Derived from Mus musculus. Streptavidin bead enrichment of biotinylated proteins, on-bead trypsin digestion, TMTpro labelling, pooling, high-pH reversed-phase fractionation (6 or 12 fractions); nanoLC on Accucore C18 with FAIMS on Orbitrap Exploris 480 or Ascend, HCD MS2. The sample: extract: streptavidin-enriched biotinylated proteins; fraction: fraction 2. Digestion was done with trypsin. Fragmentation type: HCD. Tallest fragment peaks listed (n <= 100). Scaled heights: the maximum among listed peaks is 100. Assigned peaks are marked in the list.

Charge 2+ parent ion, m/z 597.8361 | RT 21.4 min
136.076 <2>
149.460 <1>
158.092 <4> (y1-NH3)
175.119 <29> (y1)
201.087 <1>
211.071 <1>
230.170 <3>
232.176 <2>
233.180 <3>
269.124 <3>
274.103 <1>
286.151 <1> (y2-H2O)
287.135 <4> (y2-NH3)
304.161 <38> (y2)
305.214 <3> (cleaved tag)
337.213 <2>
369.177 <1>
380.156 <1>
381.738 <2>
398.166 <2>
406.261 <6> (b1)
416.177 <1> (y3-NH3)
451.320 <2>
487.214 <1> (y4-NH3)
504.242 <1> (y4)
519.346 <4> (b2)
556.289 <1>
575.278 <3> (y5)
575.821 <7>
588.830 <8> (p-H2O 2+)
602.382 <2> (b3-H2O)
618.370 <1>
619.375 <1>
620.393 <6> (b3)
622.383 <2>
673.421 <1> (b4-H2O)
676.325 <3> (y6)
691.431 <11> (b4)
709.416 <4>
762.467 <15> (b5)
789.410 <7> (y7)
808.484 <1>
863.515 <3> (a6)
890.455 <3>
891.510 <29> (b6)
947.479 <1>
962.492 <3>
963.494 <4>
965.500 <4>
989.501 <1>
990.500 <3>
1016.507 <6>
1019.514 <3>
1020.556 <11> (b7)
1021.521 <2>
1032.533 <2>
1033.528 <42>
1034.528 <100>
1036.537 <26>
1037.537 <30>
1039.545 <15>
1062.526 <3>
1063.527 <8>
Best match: (+304.21)-TLTAAEER 0.99
Monoisotopic mass: 1193.6577 Da
Precursor error: -0.0 ppm
Bonds covered: 7 of 7
Protein's organism: Mus musculus
Cleavage: one end was not made by the enzyme
Order not fixed by the main ion series: none